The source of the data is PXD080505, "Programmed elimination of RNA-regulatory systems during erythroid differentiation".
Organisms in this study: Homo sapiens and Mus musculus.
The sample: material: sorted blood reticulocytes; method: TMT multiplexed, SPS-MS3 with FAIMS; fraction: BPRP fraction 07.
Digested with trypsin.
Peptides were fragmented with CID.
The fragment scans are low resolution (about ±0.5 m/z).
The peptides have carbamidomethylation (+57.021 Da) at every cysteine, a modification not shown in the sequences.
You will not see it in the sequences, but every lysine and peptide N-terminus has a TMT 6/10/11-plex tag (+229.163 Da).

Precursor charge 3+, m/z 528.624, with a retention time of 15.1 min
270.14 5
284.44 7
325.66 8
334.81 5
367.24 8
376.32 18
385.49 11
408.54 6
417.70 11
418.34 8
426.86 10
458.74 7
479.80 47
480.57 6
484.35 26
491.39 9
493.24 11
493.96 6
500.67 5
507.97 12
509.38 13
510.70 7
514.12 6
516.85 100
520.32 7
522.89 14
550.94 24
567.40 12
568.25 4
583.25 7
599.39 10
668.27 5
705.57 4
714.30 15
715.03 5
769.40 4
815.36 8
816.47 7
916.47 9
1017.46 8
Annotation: 484.35 y4 | 599.39 y5 +D | 714.30 y6 +D | 815.36 y7 +T | 916.47 y8 +T | 458.74 y8(2+) | 1017.46 y9 +T | 509.38 y9(2+) | 367.24 b1 +H | 567.40 b3 +TV | 668.27 b4 +T | 334.81 b4(2+) | 769.40 b5 +T | 385.49 b5(2+) | 493.24 b7(2+) +TD | 550.94 b8(2+) +D | 705.57 b11(2+) +PVI | 270.14 y2-H2O | 426.86 b6-H2O(2+) | 522.89 precursor-H2O(3+) | 568.25 b3 13C
Suggested sequence: HTVTTTDDPVIR
Conf.: confident
Modifications: only the fixed ones
Molecular formula: C65[13C]4H115N18[15N]O23
Calculated mass: 1582.8518 Da
Explained intensity: 43%
Bonds covered: 8 of 11
Observed mass: 1582.850 Da